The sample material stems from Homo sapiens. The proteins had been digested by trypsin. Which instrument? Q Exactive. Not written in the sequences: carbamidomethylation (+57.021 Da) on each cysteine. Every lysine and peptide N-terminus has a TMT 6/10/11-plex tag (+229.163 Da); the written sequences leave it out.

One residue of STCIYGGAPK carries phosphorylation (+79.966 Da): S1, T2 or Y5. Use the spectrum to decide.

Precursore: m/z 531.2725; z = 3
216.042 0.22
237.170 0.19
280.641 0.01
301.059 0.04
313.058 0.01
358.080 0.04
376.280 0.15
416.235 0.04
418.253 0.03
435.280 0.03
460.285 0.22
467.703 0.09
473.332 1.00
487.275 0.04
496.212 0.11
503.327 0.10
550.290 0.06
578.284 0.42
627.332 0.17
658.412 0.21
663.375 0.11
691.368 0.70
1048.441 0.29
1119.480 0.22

The site turns out to be Y5: STCIY(ph)GGAPK. The observation of b2 at 418.253, b3 at 578.284 and b4 at 691.368 is consistent with Y5 and inconsistent with T2. On the basis of b2 at 418.253, b3 at 578.284 and b4 at 691.368, the site that fits is Y5, not S1.

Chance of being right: 99%
Labelled peaks: Imm-Y(ph) 216.042, y2++ 237.170, internal Y(ph)G 301.059, internal Y(ph)GG 358.080, y1 376.280, b2 418.253, y2 473.332, a3 550.290, b3 578.284, y5 658.412, a4 663.375, b4 691.368, b7 1048.441, b8 1119.480